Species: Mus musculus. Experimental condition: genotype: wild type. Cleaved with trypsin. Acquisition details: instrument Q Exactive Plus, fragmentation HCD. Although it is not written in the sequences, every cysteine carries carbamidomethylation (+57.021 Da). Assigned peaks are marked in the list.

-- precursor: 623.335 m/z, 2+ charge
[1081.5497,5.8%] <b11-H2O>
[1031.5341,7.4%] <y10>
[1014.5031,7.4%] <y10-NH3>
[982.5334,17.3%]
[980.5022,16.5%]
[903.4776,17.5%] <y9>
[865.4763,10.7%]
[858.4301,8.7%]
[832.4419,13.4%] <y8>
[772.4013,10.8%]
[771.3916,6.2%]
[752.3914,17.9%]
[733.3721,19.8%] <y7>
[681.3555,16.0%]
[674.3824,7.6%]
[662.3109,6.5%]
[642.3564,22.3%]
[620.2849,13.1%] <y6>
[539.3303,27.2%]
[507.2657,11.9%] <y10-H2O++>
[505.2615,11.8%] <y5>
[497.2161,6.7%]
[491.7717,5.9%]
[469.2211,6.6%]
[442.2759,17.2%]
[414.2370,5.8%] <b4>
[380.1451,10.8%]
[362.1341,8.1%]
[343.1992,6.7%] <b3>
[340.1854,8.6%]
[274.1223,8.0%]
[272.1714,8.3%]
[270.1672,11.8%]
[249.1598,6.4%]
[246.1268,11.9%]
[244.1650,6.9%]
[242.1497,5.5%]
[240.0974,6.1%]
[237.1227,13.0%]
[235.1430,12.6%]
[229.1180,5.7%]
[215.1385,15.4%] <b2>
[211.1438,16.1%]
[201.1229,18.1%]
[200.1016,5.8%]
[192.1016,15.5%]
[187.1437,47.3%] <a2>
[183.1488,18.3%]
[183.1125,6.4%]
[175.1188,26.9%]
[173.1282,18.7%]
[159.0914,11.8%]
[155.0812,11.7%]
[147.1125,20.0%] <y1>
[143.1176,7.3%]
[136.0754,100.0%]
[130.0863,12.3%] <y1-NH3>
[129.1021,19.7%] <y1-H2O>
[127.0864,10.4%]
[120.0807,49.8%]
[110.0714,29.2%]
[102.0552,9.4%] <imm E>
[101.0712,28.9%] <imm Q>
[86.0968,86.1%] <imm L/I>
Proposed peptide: TLQAVLDSAAEK
Probability: 0.99
Elemental formula: C53H92N14O20; Bonds covered: 7 of 11; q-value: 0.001; Protein's organism: Mus musculus; Peptide ends: one end was not made by the enzyme; Stretches of unproven order: T1-L2, S8-E11